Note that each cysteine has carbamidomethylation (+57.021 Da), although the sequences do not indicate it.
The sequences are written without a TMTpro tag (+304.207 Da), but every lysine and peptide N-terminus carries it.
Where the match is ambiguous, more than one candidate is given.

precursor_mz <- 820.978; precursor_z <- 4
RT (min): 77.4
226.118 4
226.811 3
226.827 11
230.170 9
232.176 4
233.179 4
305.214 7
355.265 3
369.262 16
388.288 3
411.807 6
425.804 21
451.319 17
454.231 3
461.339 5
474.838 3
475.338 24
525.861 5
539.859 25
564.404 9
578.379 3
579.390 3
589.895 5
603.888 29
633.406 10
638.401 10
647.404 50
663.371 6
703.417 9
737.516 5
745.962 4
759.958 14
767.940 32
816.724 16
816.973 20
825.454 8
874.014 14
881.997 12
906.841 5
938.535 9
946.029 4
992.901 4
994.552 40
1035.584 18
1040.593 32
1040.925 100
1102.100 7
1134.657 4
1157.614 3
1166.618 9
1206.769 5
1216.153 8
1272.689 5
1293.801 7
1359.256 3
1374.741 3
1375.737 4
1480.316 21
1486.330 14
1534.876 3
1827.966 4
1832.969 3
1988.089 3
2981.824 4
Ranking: {"KIVEQSPQLDELNSLREEIK": "99%"}
Mods: only the fixed ones; Chemical formula: C126[13C]21H249N31[15N]6O45; Explained intensity: 61%; Backbone bonds with an ion: 13 of 19; Source protein: Methyl-accepting chemotaxis protein (mcpA, Q6MJE7); Organism: Bdellovibrio bacteriovorus; Observed mass: 3279.883 Da; Residues the ladder does not order: L12-E18
Identified fragments: internal-PQ = 226.118; cleaved tag = 305.214; b1^2 = 369.262; b2^2 = 425.804; y1 = 451.319; internal-PQLD = 454.231; b3^2 = 475.338; b4^2 = 539.859; y2 = 564.404; b5^2 = 603.888; b6-18^2 = 638.401; b6^2 = 647.404; y14^3 = 663.371; y9^2 = 703.417; b1 = 737.516; b8^2 = 759.958; y10^2 = 767.940; p-17^4 = 816.724; p-17^4+i = 816.973; y11^2 = 825.454; b10^2 = 874.014; y12^2 = 881.997; b11^2 = 938.535; y13^2 = 946.029; y14^2 = 994.552; y16^2 = 1102.100; y17-18^2 = 1157.614; y17^2 = 1166.618; b5 = 1206.769; y18^2 = 1216.153; y19^2 = 1272.689; b6 = 1293.801; b18^2 = 1359.256; y10 = 1534.876; y14 = 1988.089

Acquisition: The biological source of the sample is Bdellovibrio bacteriovorus HD100. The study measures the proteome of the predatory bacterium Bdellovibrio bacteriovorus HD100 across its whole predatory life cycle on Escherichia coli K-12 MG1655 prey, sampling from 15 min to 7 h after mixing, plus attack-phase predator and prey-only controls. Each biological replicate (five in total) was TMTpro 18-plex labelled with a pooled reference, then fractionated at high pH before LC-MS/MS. The sample: strain: HD100 and K-12 MG1655; material: cell pellet; genotype: wild type; medium: Ca/HEPES buffer. Digestion enzyme: trypsin. Acquisition instrument: Orbitrap Fusion Lumos.